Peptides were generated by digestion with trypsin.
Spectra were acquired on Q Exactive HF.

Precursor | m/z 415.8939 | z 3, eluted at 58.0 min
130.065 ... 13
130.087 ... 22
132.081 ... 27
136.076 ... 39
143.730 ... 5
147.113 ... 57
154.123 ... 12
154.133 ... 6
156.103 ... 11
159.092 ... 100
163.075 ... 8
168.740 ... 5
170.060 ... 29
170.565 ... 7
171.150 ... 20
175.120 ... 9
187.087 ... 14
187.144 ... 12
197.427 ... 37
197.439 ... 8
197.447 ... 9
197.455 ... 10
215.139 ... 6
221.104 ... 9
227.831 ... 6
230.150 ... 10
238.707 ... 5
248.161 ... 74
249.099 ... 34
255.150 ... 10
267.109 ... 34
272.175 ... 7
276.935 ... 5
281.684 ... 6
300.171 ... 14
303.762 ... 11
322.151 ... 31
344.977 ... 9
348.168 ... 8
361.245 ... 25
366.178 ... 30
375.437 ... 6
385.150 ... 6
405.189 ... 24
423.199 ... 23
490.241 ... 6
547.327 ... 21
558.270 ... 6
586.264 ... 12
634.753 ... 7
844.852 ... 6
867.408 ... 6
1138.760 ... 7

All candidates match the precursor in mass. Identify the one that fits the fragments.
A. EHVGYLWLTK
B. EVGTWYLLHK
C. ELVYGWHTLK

It is A, EHVGYLWLTK. A count of matched b and y ions gives 8 for A, 1 for B and 2 for C.

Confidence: firm
Marked peaks: y1-NH3 130.087, immonium Y 136.076, y1 147.113, immonium W 159.092, LT-CO internal 187.144, LT internal 215.139, y2-H2O 230.150, y2 248.161, b2-H2O 249.099, b2 267.109, LW-CO internal 272.175, LW internal 300.171, b3-H2O 348.168, y3 361.245, b3 366.178, b4-H2O 405.189, b4 423.199, y4 547.327, a5 558.270, b5 586.264, b7-H2O 867.408